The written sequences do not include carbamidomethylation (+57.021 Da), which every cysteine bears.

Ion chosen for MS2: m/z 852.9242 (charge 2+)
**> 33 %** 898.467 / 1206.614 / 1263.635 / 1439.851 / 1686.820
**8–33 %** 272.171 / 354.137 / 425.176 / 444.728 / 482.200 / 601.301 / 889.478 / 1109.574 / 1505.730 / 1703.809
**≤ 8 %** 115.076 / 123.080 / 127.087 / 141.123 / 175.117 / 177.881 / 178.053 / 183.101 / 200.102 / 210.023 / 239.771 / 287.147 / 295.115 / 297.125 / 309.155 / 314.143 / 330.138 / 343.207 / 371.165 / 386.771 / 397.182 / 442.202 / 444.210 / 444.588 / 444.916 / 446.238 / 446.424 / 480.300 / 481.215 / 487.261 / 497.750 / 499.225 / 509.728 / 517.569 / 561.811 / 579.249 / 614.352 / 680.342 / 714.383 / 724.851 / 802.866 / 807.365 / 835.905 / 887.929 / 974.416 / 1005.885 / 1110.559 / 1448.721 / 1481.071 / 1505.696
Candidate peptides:
#1 QAGGGAGPPNPSLNGSAPR | firm
Molecular formula: C70H113N25O25
Monoisotopic mass: 1703.8339 Da
Bond coverage: 13 of 18
From protein: SHC-transforming protein 1 (Shc1, P98083)
Protein positions: 434-452
Residues the ladder does not order: Q1-A2, P8-N10, P11-S12, G15-S16
Peak assignments: 1206.61 (y12); 1263.64 (y13); 898.47 (y9); 354.14 (b5-NH3); 272.17 (y2); 601.30 (y6); 482.20 (b7-NH3); 1505.73 (y17); 425.18 (b6-NH3); 200.10 (b2); 442.20 (b6); 487.26 (y5); 807.37 (b10); 309.16 (internal-PPN); 497.75 (y10-H2O++); 579.25 (b8-NH3); 481.22 (b7-H2O); 314.14 (b4); 1448.72 (y16); 714.38 (y7); 499.23 (b7); 343.21 (y3); 371.17 (b5); 175.12 (y1); 330.14 (internal-NGSA)

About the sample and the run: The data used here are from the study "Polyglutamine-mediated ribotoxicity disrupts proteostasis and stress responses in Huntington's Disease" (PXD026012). The study's record names Homo sapiens and Mus musculus. Experimental condition: method: HCD, Orbitrap MS/MS peak list (MaxQuant). Proteins were digested with trypsin. The software merged each recognised isotope cluster into one peak at charge 1.